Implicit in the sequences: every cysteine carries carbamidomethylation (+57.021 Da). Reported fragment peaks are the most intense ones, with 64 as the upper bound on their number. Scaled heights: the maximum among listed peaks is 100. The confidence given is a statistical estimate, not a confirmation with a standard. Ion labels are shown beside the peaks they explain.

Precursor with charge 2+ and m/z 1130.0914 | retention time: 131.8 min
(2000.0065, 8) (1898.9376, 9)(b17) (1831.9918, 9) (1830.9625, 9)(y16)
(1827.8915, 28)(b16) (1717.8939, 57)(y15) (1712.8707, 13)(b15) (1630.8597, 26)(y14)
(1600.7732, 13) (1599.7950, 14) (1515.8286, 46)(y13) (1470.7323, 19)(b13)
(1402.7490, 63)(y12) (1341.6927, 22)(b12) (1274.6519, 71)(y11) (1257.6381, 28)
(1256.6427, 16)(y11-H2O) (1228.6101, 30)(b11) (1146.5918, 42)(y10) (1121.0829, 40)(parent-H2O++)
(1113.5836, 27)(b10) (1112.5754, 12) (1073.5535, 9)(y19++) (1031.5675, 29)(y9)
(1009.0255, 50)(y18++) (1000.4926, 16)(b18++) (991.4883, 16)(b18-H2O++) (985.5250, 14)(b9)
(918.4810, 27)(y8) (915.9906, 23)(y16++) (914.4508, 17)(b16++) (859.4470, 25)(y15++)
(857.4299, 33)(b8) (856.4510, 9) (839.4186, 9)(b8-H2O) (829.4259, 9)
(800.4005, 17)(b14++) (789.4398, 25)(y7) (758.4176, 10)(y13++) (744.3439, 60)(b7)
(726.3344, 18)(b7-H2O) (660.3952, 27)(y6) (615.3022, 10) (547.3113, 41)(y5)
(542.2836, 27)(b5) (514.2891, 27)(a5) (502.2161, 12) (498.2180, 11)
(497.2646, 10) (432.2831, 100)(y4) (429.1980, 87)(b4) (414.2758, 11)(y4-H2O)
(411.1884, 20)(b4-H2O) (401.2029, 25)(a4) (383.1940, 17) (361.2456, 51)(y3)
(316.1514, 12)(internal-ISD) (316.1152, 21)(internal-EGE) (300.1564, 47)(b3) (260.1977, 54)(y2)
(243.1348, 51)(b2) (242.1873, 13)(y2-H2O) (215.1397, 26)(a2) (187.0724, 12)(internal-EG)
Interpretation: LEGEISDLKQDIEELDATLK
How sure: 99%
Mods: none; Elemental formula: C97H163N23O38; Monoisotopic mass: 2258.1529 Da; Precursor mass error: +6.8 ppm; Bond coverage: 18 of 19; From protein: Myosin motor domain-containing protein (NEMVEDRAFT_v1g60683, A7RUF8); Order not shown by the fragments: L19-K20

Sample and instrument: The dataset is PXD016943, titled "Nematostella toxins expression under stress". The biological material was derived from Nematostella vectensis. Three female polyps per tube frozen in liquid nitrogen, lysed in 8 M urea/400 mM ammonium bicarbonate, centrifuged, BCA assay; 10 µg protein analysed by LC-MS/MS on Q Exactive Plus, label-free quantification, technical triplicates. Sample details: material: whole polyps (3 females pooled); strain: North Carolina population; treatment: control (20 °C, normal conditions). Peptides were generated by digestion with trypsin. MS/MS fragmentation: HCD.